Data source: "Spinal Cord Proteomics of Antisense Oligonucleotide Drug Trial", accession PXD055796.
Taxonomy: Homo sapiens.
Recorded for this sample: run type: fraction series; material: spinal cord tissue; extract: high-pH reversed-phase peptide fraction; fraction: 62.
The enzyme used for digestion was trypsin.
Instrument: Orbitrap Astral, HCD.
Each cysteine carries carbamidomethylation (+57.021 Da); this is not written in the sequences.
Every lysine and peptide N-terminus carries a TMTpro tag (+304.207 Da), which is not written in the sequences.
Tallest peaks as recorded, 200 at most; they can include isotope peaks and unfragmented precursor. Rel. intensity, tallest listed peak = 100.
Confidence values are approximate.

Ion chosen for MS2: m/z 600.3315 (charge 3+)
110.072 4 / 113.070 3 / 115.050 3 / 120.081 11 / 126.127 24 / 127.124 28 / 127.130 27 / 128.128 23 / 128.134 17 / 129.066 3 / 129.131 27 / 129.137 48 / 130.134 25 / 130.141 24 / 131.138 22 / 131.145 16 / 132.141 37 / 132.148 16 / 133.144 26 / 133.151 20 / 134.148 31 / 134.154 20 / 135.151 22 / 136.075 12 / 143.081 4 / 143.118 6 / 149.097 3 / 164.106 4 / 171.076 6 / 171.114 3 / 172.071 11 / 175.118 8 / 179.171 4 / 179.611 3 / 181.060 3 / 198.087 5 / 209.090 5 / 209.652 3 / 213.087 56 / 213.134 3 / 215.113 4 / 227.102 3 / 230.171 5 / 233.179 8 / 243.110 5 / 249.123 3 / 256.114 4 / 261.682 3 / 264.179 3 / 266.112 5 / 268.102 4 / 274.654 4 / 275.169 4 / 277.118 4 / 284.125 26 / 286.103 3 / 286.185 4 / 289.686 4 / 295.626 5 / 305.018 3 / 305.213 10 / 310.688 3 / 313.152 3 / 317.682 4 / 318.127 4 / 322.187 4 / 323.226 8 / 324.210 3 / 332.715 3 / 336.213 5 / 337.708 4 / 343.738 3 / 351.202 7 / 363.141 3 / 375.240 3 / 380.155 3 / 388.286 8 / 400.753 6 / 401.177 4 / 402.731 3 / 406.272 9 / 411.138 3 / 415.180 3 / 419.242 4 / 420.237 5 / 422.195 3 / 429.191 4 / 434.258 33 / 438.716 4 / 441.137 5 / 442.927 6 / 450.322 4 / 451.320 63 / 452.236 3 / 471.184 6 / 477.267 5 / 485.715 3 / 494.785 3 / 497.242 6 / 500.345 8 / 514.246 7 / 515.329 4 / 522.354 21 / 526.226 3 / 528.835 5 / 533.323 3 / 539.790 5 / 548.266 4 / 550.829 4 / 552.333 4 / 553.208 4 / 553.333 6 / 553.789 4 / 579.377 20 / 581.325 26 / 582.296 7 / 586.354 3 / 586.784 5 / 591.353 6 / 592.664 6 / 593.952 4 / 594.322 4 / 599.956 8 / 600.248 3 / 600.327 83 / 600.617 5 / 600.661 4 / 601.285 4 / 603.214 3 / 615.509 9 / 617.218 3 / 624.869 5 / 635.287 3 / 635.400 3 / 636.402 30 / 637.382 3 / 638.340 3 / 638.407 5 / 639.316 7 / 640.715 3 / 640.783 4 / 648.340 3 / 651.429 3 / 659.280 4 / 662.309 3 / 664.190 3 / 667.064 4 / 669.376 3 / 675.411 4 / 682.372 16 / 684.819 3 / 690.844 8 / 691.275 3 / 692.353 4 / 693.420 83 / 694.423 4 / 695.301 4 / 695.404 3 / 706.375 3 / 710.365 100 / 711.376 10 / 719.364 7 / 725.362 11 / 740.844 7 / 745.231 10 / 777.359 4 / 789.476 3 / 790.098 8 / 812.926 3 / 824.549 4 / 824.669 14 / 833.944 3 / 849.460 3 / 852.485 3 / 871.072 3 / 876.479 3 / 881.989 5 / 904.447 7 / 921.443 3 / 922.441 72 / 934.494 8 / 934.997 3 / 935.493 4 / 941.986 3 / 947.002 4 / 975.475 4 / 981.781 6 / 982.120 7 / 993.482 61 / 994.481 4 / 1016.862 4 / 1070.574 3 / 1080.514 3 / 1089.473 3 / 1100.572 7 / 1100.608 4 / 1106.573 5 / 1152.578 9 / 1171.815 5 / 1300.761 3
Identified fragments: 451.320 is y1, 522.354 is y2, 261.682 is y2^2, 579.377 is y3, 636.402 is y4, 693.420 is y5, 434.258 is b1, 581.325 is b2, 710.365 is b3, 922.441 is b5, 993.482 is b6, 1106.573 is b7, 789.476 is y6-NH3, 692.353 is b3-H2O, 904.447 is b5-H2O, 975.475 is b6-H2O, 553.333 is a2, 682.372 is a3, 594.322 is parent-H2O^3, 600.327 is parent^3, 115.050 is int. GG, 129.066 is int. GA, 143.118 is int. IG-CO, 171.114 is int. IG, 172.071 is int. GGG, 209.090 is int. EP-H2O, 213.087 is int. PD, 227.102 is int. EP, 243.110 is int. GGGA, 249.123 is int. FE-CO, 277.118 is int. FE, 284.125 is int. PDA, 120.081 is F immonium, 305.213 is intact tag, 126.127 is reporter ion, 127.124 is reporter ion, 127.130 is reporter ion, 128.128 is reporter ion, 128.134 is reporter ion, 129.131 is reporter ion, 129.137 is reporter ion, 130.134 is reporter ion, 130.141 is reporter ion, 131.138 is reporter ion, 131.145 is reporter ion, 132.141 is reporter ion, 132.148 is reporter ion, 133.144 is reporter ion, 133.151 is reporter ion, 134.148 is reporter ion, 134.154 is reporter ion, 135.151 is reporter ion, 600.661 is parent^3 M+1, 694.423 is y5 M+1, 994.481 is b6 M+1
Matches:
1) EFEPDAIGGGAK 99%
Chemical formula: C68[13C]14H129N15[15N]4O25
Calculated mass: 1797.9758 Da
Mass error: -1.7 ppm
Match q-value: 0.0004
Observed mass: 1797.973 Da